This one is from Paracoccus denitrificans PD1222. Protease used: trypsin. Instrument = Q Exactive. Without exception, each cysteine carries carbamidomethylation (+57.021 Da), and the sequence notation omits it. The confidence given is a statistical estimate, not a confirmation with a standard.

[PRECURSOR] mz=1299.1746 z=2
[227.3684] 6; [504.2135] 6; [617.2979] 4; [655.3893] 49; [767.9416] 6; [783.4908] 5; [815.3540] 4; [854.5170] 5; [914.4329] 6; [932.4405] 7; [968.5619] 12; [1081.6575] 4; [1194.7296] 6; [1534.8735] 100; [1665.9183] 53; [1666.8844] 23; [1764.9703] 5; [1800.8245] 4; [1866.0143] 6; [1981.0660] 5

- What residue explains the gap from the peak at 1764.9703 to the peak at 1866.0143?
  They sit 101.0440 apart, and that matches threonine (T) (residue mass 101.0477).

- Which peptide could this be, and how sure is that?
  MSGVEIDTVMPQDLINAKPAAAAVR
Probability: 0.99
Not ruled out: none found

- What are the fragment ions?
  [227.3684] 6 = n/a; [504.2135] 6 = b5; [617.2979] 4 = b6; [655.3893] 49 = y7; [767.9416] 6 = y15^2+; [783.4908] 5 = y8; [815.3540] 4 = b8-H2O; [854.5170] 5 = y9; [914.4329] 6 = b9-H2O; [932.4405] 7 = b9; [968.5619] 12 = y10; [1081.6575] 4 = y11; [1194.7296] 6 = y12; [1534.8735] 100 = y15; [1665.9183] 53 = y16; [1666.8844] 23 = n/a; [1764.9703] 5 = y17; [1800.8245] 4 = n/a; [1866.0143] 6 = y18; [1981.0660] 5 = y19

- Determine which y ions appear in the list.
  y7, y8, y9, y10, y11, y12, y15, y16, y17, y18 and y19.

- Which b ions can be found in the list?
  b5, b6 and b9.